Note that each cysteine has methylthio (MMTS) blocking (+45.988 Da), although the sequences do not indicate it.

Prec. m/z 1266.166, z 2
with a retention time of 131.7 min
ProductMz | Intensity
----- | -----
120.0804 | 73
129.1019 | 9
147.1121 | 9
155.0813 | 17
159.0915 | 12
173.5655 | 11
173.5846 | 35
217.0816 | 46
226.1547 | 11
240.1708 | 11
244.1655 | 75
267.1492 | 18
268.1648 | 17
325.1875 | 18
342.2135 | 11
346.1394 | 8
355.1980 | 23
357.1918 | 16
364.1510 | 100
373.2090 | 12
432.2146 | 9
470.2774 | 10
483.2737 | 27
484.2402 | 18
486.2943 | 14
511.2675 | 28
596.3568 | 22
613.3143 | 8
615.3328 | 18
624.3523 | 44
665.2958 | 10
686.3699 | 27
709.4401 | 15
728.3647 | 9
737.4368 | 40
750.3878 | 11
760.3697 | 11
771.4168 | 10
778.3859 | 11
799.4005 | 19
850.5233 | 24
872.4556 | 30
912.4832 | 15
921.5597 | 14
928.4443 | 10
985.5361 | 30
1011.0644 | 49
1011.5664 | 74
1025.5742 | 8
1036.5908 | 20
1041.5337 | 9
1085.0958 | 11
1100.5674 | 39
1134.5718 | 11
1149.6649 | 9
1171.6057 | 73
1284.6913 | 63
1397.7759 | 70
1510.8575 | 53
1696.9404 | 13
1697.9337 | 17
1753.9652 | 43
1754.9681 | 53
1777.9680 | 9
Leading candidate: TDFFPGLGWLLLADLWAELEPK
Probability: 99%
Close rivals: none close
Modifications: none | Monoisotopic mass: 2530.3148 Da | Bond coverage: 19 of 21 | Protein: Alpha-1,3-mannosyl-glycoprotein 2-beta-N-acetylglucosaminyltransferase (Mgat1, P27808) | Observed mass: 2530.317 Da | Order not shown by the fragments: T1-D2, P5-G6
Interpreted peaks: 147.11: y1, 244.17: y2, 373.21: y3, 486.29: y4, 615.33: y5, 686.37: y6, 872.46: y7, 985.54: y8, 1100.57: y9, 1171.61: y10, 1284.69: y11, 1397.78: y12, 1510.86: y13, 1696.94: y14, 1753.97: y15, 1011.06: y18^2+, 217.08: b2, 364.15: b3, 665.30: b6, 778.39: b7, 1134.57: b10, 129.10: y1-H2O, 226.15: y2-H2O, 355.20: y3-H2O, 346.14: b3-H2O, 760.37: b7-H2O, 750.39: a7, 155.08: PG internal, 268.16: PGL internal, 325.19: PGLG internal, 357.19: LGW internal, 470.28: LGWL internal, 511.27: PGLGW internal, 624.35: PGLGWL internal, 120.08: imm. F, 159.09: imm. W, 1011.57: y18^2+ isotope, 1697.93: y14 isotope, 1754.97: y15 isotope

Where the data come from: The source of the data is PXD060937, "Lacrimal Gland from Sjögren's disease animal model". This sample is of Mus musculus origin. Conditions of this sample: material: lacrimal gland; strain: NOR/LtJ (NOD-derived); health: Sjögren's disease model (dry eye); time: 38 weeks of age; extract: urea lysate, S-Trap tryptic digest. The digestion used trypsin. The mass spectrometer used was Orbitrap Fusion ETD, with HCD as the fragmentation method.